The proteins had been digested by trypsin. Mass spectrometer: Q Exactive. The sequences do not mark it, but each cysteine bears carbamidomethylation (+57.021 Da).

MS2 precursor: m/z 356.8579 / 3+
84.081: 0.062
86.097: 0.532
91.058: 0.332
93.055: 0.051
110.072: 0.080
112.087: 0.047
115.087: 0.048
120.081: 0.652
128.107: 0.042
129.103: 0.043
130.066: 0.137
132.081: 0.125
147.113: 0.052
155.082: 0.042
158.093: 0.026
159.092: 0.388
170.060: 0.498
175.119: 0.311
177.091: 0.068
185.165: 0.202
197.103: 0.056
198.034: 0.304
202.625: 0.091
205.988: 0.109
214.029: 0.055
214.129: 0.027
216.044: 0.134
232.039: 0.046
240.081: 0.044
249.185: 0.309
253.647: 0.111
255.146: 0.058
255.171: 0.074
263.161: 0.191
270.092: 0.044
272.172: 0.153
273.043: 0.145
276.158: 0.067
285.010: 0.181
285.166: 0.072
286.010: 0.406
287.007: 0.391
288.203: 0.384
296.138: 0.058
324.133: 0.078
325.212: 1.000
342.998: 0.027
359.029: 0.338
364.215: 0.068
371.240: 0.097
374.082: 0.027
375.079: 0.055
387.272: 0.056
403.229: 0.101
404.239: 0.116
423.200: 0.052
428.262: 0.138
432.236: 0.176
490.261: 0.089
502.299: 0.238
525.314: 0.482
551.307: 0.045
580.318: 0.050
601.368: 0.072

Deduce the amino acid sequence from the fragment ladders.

From precursor m/z 356.8579 and charge 3+, the neutral mass comes to 1067.552 Da.

y series, reading in from the C-terminus, initial value water plus a proton (19.018):
y1 175.119: +156.101 = R
y2 288.203: +113.084 = L/I
y3 403.229: +115.026 = D
y4 490.261: +87.032 = S
Mass difference, last y ion to MH+: 578.30 = an unassigned stretch

b ions read from the N-terminal end; the starting point is a proton (1.007):
b2 214.129: +213.122 = a gap consistent with G + R, or N + V
b3 285.166: +71.037 = A
b4 432.236: +147.070 = F

Between the cleavages of b 432.236 and y 490.261, by the precursor mass: 147.07 = F

From these steps alone: [213.122 Da]AFFSDLR. I and L are not distinguished.

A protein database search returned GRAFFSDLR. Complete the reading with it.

The gap of 213.122 is GR, calculated 213.123.
Calculated mass 1067.551 Da; observed 1067.552 Da.

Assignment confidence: 0.99
Identified fragments: [(120.081, "imm(F)"), (86.097, "imm(L/I)"), (288.203, "y2"), (175.119, "y1"), (432.236, "b4"), (404.239, "a4"), (403.229, "y3"), (490.261, "y4"), (285.166, "b3"), (197.103, "b2-NH3"), (112.087, "imm(R-NH3)"), (214.129, "b2"), (158.093, "y1-NH3")]